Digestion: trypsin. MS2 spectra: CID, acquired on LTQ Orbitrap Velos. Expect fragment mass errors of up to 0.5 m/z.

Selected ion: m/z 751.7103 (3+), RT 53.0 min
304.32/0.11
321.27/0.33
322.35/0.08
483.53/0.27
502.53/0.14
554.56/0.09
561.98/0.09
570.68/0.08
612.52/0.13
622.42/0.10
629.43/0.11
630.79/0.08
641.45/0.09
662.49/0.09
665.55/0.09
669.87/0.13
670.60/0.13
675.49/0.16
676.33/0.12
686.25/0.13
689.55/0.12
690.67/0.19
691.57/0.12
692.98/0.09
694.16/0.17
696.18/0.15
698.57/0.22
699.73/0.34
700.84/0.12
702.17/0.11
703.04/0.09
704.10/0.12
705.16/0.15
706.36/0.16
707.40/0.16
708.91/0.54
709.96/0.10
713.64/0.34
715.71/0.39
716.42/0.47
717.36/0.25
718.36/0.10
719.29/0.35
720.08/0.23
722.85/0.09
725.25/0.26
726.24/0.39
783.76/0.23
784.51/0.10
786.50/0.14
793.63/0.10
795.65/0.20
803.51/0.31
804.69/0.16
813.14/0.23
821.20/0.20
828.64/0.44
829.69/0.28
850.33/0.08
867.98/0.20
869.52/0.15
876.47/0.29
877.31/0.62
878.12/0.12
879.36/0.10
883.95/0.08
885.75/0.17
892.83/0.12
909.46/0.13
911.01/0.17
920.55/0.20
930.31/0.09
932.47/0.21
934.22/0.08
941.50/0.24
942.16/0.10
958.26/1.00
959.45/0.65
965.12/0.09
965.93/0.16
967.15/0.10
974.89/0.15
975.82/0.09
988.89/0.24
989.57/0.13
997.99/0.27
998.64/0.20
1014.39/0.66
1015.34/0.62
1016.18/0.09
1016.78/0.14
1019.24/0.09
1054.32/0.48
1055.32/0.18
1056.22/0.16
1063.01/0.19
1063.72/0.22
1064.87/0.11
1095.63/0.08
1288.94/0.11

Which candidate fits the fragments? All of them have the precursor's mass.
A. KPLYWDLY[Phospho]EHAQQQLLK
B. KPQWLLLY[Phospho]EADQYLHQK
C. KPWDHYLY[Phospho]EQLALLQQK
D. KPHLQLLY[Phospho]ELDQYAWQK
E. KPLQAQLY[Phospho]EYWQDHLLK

Select A (KPLYWDLY[Phospho]EHAQQQLLK). How many b and y ions match? 17 for A, 8 for B, 11 for C, 6 for D and 4 for E.

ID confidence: firm, 99%
Identified fragments:
  958.26 y14 2+
  1014.39 y15 2+
  877.31 b13 2+
  1054.32 b16 2+
  828.64 y7
  726.24 y11 2+
  713.64 b10 2+
  321.27 b3-H2O
  803.51 b6
  876.47 y13 2+
  829.69 y7 iso1
  483.53 y8 2+
  813.14 b12 2+
  1063.01 y16 2+
  804.69 b6 iso1
  629.43 y5